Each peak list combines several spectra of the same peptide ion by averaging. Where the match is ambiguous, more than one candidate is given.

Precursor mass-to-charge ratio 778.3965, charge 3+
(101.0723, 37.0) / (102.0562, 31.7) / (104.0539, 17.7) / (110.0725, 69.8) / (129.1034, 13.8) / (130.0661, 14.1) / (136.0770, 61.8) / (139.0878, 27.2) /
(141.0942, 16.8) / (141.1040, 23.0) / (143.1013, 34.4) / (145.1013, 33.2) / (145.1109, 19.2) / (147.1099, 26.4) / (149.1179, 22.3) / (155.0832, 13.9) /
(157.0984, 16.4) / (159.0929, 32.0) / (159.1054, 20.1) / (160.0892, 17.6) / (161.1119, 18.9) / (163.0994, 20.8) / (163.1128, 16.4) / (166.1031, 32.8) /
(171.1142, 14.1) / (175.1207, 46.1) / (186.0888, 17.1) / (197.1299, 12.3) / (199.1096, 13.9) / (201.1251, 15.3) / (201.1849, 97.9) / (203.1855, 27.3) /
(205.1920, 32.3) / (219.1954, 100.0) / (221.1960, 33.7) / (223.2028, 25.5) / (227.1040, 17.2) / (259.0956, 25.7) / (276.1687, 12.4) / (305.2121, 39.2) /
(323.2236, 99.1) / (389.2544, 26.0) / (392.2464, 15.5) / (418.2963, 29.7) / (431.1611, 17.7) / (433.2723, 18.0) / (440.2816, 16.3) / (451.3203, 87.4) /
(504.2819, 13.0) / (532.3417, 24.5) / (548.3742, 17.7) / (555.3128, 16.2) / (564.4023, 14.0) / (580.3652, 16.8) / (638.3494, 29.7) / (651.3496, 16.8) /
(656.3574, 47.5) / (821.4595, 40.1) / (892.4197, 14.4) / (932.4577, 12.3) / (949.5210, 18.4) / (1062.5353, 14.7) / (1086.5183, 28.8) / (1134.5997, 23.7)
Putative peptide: (+304.21)-SYTPMSDLGQQGLFDITR [99%]
PTMs: an iTRAQ 8-plex tag on the N-terminus
Explained intensity: 28%
Peak labels:
(101.0723, 37.0) immonium Q / (102.0562, 31.7) ? / (104.0539, 17.7) immonium M / (110.0725, 69.8) ? / (129.1034, 13.8) ? / (130.0661, 14.1) ? / (136.0770, 61.8) immonium Y / (139.0878, 27.2) ? /
(141.0942, 16.8) ? / (141.1040, 23.0) ? / (143.1013, 34.4) ? / (145.1013, 33.2) ? / (145.1109, 19.2) ? / (147.1099, 26.4) ? / (149.1179, 22.3) ? / (155.0832, 13.9) ? /
(157.0984, 16.4) ? / (159.0929, 32.0) ? / (159.1054, 20.1) ? / (160.0892, 17.6) ? / (161.1119, 18.9) ? / (163.0994, 20.8) ? / (163.1128, 16.4) ? / (166.1031, 32.8) ? /
(171.1142, 14.1) ? / (175.1207, 46.1) y1 / (186.0888, 17.1) ? / (197.1299, 12.3) ? / (199.1096, 13.9) ? / (201.1251, 15.3) ? / (201.1849, 97.9) ? / (203.1855, 27.3) ? /
(205.1920, 32.3) ? / (219.1954, 100.0) ? / (221.1960, 33.7) ? / (223.2028, 25.5) ? / (227.1040, 17.2) ? / (259.0956, 25.7) ? / (276.1687, 12.4) y2 / (305.2121, 39.2) tag ion /
(323.2236, 99.1) ? / (389.2544, 26.0) y3 / (392.2464, 15.5) b1 / (418.2963, 29.7) ? / (431.1611, 17.7) int(PMSD) / (433.2723, 18.0) ? / (440.2816, 16.3) ? / (451.3203, 87.4) ? /
(504.2819, 13.0) y4 / (532.3417, 24.5) ? / (548.3742, 17.7) ? / (555.3128, 16.2) b2 / (564.4023, 14.0) ? / (580.3652, 16.8) ? / (638.3494, 29.7) b3-H2O / (651.3496, 16.8) y5 /
(656.3574, 47.5) b3 / (821.4595, 40.1) y7 / (892.4197, 14.4) ? / (932.4577, 12.3) ? / (949.5210, 18.4) y8 / (1062.5353, 14.7) ? / (1086.5183, 28.8) b7 / (1134.5997, 23.7) y10

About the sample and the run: Organism: Escherichia coli. Which fragmentation method? HCD.